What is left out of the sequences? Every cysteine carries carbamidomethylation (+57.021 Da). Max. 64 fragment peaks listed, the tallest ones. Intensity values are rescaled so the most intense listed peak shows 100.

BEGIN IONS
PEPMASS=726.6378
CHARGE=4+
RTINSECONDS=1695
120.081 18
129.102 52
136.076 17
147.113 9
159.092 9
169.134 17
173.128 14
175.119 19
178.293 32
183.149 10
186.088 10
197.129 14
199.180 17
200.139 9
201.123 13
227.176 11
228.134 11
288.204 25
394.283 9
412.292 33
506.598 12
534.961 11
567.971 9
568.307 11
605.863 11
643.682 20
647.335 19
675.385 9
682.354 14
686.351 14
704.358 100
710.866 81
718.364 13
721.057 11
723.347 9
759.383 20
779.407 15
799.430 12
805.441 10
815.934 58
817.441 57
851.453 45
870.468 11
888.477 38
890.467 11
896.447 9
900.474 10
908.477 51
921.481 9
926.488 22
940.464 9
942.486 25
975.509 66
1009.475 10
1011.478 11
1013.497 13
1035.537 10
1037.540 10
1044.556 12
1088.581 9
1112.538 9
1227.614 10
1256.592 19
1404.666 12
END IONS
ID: GLKIPGLEHASMEGPIANLSALGTEELR (confidence 99%)
Mods: none | Formula: C126H211N35O41S | Precursor mass error: -0.1 ppm | Explained intensity: 59% | Species: Mus musculus | Measured neutral mass: 2902.522 Da
Identified fragments: 173.128 (internal LS-CO), 175.119 (y1), 186.088 (internal AN), 200.139 (internal NL-CO), 201.123 (internal LS), 228.134 (internal NL), 288.204 (y2), 394.283 (b4-H2O), 412.292 (b4), 506.598 (b15+++), 567.971 (b17+++), 568.307 (b17+++ 13C), 643.682 (b19+++), 647.335 (y5), 682.354 (b13++), 686.351 (y6-H2O), 704.358 (y6), 710.866 (b14++), 799.430 (y7-H2O), 815.934 (b16++), 817.441 (y7), 851.453 (b17++), 870.468 (y8-H2O), 888.477 (y8), 908.477 (b18++), 975.509 (y9), 1035.537 (b21-NH3++)

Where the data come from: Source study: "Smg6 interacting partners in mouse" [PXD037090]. Sampled organism(s): Mus musculus. Recorded for this sample: material: chromatoid body from testis; genotype: control (Smg6 floxed, Ngn3-Cre negative); extract: DDX4 immunoprecipitation (chromatoid body isolation). For digestion, trypsin was used. Acquired on LTQ Orbitrap Elite with HCD.